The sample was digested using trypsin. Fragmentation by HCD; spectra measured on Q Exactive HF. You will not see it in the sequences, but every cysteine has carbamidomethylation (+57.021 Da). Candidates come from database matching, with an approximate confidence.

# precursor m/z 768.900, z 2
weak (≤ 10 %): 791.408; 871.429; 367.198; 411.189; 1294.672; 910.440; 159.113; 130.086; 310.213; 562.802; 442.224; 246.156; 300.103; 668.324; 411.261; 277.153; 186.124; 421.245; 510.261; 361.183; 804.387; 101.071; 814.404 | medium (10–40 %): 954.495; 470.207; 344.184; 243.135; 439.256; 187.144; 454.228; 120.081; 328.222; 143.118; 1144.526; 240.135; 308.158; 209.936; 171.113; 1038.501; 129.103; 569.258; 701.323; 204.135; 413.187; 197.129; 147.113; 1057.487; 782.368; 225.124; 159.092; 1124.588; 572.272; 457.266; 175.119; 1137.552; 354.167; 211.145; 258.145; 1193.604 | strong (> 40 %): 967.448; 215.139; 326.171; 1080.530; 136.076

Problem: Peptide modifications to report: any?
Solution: Negative.

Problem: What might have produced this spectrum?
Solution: EITLLGQNVDSYGK (99%)

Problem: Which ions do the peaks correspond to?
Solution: 101.071 [Q immonium], 129.103 [y(1)-H2O], 130.086 [y(1)-NH3], 136.076 [Y immonium], 143.118 [internal-LG-CO], 147.113 [y(1)], 171.113 [internal-LG], 186.124 [y(2)-H2O], 204.135 [y(2)], 215.139 [a(2)], 225.124 [b(2)-H2O], 243.135 [b(2)], 310.213 [internal-ITL-H2O], 326.171 [b(3)-H2O], 328.222 [internal-ITL], 344.184 [b(3)], 367.198 [y(3)], 439.256 [b(4)-H2O], 454.228 [y(4)], 457.266 [b(4)], 569.258 [y(5)], 668.324 [y(6)], 782.368 [y(7)], 910.440 [y(8)], 967.448 [y(9)], 1080.530 [y(10)], 1193.604 [y(11)], 1294.672 [y(12)]

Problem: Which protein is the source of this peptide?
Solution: tRNA-2-methylthio-N(6)-dimethylallyladenosine synthase (miaB, Q187U6), residues 232 to 245.

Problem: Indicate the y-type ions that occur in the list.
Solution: y1, y2, y3, y4, y5, y6, y7, y8, y9, y10, y11 and y12.